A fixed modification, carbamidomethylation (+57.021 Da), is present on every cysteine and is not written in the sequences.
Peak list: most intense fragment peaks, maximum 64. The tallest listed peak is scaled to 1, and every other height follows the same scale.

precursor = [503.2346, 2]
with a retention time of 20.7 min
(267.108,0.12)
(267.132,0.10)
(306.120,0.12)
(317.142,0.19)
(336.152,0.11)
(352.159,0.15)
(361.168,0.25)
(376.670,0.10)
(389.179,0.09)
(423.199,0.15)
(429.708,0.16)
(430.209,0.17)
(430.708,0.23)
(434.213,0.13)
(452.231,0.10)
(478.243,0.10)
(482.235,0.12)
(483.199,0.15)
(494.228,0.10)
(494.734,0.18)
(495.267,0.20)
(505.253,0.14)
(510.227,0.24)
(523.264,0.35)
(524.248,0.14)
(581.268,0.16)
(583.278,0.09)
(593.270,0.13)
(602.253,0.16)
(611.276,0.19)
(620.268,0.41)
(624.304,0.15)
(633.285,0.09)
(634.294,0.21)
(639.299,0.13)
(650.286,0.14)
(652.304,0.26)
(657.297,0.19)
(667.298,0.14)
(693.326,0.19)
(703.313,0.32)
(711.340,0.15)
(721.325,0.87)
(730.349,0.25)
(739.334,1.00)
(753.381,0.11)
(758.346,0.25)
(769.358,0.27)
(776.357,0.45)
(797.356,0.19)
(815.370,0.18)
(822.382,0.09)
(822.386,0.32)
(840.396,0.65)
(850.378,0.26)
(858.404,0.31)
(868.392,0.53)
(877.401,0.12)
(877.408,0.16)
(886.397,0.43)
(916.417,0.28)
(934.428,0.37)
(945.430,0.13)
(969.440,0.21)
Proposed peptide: AGTGVHESFT
Confidence: very strong
Chemical formula: C43H64N12O16; Error: -1.7 ppm; From protein: Large ribosomal subunit protein bL19 (rplS, P58167); Position in protein: 57-66; Cleavage: one end was not made by the enzyme
Labelled peaks:
(267.108,0.12) "int(HE)"
(267.132,0.10) "y2"
(306.120,0.12) "unknown"
(317.142,0.19) "unknown"
(336.152,0.11) "y3-H2O"
(352.159,0.15) "unknown"
(361.168,0.25) "b8-H2O^2"
(376.670,0.10) "unknown"
(389.179,0.09) "unknown"
(423.199,0.15) "int(GVHE)"
(429.708,0.16) "unknown"
(430.209,0.17) "y8-H2O^2"
(430.708,0.23) "unknown"
(434.213,0.13) "unknown"
(452.231,0.10) "unknown"
(478.243,0.10) "unknown"
(482.235,0.12) "unknown"
(483.199,0.15) "y4"
(494.228,0.10) "precursor-H2O^2"
(494.734,0.18) "unknown"
(495.267,0.20) "a6"
(505.253,0.14) "b6-H2O"
(510.227,0.24) "unknown"
(523.264,0.35) "b6"
(524.248,0.14) "unknown"
(581.268,0.16) "unknown"
(583.278,0.09) "unknown"
(593.270,0.13) "unknown"
(602.253,0.16) "y5-H2O"
(611.276,0.19) "unknown"
(620.268,0.41) "y5"
(624.304,0.15) "unknown"
(633.285,0.09) "unknown"
(634.294,0.21) "b7-H2O"
(639.299,0.13) "unknown"
(650.286,0.14) "unknown"
(652.304,0.26) "b7"
(657.297,0.19) "unknown"
(667.298,0.14) "unknown"
(693.326,0.19) "unknown"
(703.313,0.32) "unknown"
(711.340,0.15) "a8"
(721.325,0.87) "b8-H2O"
(730.349,0.25) "unknown"
(739.334,1.00) "b8"
(753.381,0.11) "unknown"
(758.346,0.25) "y7-H2O"
(769.358,0.27) "unknown"
(776.357,0.45) "y7"
(797.356,0.19) "unknown"
(815.370,0.18) "unknown"
(822.382,0.09) "unknown"
(822.386,0.32) "unknown"
(840.396,0.65) "unknown"
(850.378,0.26) "unknown"
(858.404,0.31) "a9"
(868.392,0.53) "b9-H2O"
(877.401,0.12) "unknown"
(877.408,0.16) "y8"
(886.397,0.43) "b9"
(916.417,0.28) "y9-H2O"
(934.428,0.37) "y9"
(945.430,0.13) "unknown"
(969.440,0.21) "unknown"

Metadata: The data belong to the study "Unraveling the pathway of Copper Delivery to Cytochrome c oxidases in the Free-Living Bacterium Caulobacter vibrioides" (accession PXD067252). The sample analysed here came from Caulobacter vibrioides NA1000. The sample: strain: NA1000; material: whole cells. Digestion enzyme: trypsin. Instrument used: timsTOF Pro.